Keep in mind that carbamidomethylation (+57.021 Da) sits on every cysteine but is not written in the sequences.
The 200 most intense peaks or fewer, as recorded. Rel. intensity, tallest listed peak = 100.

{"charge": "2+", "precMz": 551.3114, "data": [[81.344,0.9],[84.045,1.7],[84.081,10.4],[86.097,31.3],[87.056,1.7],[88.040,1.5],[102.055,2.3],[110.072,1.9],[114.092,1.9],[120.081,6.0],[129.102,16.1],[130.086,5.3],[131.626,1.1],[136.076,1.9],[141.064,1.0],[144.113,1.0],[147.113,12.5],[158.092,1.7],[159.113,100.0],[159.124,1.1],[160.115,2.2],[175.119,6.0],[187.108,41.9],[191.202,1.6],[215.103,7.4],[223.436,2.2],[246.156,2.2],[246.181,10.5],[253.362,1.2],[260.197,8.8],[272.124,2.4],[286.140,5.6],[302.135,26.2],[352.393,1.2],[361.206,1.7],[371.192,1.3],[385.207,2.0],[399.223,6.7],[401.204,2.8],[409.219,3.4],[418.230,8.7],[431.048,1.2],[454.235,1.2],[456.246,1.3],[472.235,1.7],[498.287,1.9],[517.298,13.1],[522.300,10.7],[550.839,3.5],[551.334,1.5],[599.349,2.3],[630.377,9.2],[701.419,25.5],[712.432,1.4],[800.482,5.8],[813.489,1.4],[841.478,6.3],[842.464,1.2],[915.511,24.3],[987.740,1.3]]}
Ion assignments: 159.11 a2, 187.11 b2, 86.10 imm(L/I), 302.14 b3, 701.42 y7, 915.51 y9, 129.10 y1-H2O, 517.30 y5, 147.11 y1, 246.18 y2, 84.08 imm(K-NH3), 630.38 y6, 418.23 y4, 215.10 internal VD, 399.22 internal DVAI, 800.48 y8, 286.14 internal DVA, 130.09 y1-NH3, 401.20 b4, 272.12 internal VGD, 160.12 a2 iso1, 385.21 internal VDVA, 472.24 b5, 361.21 y3, 88.04 imm(D), 371.19 internal VGDV, 454.24 b5-H2O
Candidates, best first:
1. SVDVAIVGDVK (prob. 99%)
Modified residues: none
Formula: C48H84N12O17
Error: +0.5 ppm
Intensity explained: 82%
Backbone bonds with an ion: 9 of 10
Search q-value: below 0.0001
Protein match: Acetolactate synthase (ilvB, A0A060HND7)
Organism: Nitrososphaera viennensis
Measured neutral mass: 1100.608 Da

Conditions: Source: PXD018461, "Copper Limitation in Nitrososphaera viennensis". Derived from Nitrososphaera viennensis EN76. The study examines how the soil ammonia-oxidizing archaeon Nitrososphaera viennensis responds to copper limitation induced by the chelator TETA. Transcriptomics compared copper-limited and copper-replete cultures. Proteomics covered only two copper-limited cultures harvested on day 13, with no control proteomes. Experimental condition: strain: EN76; material: cells; treatment: copper limitation (TETA chelator); time: 13 days; extract: TRIzol protein extract. The protease used was trypsin. Instrument for these spectra: Q Exactive Plus. Peaks come from MaxQuant's processed lists, in which most multiply charged fragments are given as 1+.